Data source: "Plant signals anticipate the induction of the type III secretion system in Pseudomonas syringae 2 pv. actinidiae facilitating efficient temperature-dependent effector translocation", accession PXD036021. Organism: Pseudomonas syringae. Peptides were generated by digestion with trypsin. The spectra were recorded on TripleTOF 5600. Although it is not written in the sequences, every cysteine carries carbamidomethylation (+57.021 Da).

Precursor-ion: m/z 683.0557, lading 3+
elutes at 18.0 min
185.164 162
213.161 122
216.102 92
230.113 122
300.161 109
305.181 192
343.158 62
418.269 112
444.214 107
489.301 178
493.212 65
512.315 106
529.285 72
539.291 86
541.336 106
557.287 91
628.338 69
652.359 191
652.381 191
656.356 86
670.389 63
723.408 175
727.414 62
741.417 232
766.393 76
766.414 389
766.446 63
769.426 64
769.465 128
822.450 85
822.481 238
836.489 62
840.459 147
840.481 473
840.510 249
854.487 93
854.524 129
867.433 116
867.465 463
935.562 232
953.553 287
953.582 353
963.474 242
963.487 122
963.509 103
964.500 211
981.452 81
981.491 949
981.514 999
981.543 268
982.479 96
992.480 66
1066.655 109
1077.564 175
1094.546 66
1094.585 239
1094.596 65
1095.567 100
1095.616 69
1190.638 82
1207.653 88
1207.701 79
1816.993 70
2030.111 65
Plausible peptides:
* VLTQVDLALINTNYALSAK - secure, 99%
PTMs: none
Share of listed intensity explained: 49%
Bonds covered: 12 of 18
Observed mass: 2046.145 Da
Residues whose order the peaks leave open: V1-L2, T3-V5, L7-A8, S17-K19
Matched peaks:
m/z 305.181: y_3 +SAK
m/z 418.269: y_4 +L
m/z 489.301: y_5 +A
m/z 652.359: y_6 +Y
m/z 766.414: y_7 +N
m/z 867.465: y_8 +T
m/z 981.491: y_9 +N
m/z 1094.585: y_10 +I
m/z 1207.653: y_11 +L
m/z 213.161: b_2 +VL
m/z 541.336: b_5 +TQV
m/z 656.356: b_6 +D
m/z 840.481: b_8 +LA
m/z 953.553: b_9 +L
m/z 1066.655: b_10 +I
m/z 963.487: y_9-H2O
m/z 1077.564: y_10-NH3
m/z 539.291: y_10-NH3^2+
m/z 1190.638: y_11-NH3
m/z 1816.993: y_17-H2O
m/z 822.481: b_8-H2O
m/z 935.562: b_9-H2O
m/z 185.164: a_2
m/z 230.113: internal TQ
m/z 343.158: internal QVD